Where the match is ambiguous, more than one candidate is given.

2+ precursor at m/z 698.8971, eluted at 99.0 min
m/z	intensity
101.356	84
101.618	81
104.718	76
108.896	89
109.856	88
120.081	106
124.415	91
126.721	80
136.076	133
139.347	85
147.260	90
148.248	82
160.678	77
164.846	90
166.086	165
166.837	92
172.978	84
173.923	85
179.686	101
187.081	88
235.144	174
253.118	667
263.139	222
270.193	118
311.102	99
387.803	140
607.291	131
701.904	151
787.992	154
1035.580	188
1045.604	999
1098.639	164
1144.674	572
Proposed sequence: VYVTERIIAVSF 90%
Formula: C66H105N15O18
Calculated monoisotopic mass: 1395.7762 Da
Precursor mass error: +2.5 ppm
Intensity explained: 59%
Backbone bonds with an ion: 5 of 11
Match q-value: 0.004
Protein match: Tensin-1 (TNS1, Q9HBL0)
Protein positions: 141-152
Species: Homo sapiens
Residues whose order the peaks leave open: V1-Y2, T4-A9
Peak labels:
120.08: F immonium
136.08: Y immonium
166.09: y1
235.14: a2
253.12: y2
263.14: b2
270.19: internal-RI
1035.58: y9
1045.60: b9
1144.67: b10

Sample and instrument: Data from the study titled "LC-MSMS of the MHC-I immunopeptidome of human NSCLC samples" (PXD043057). Sample species: Homo sapiens. The sample: material: lung tumor tissue; clinical group: non-small cell lung carcinoma; extract: MHC class I immunoprecipitation (W6/32), eluted peptides. Measurement was carried out with no protease digestion. The spectra were recorded on orbitrap.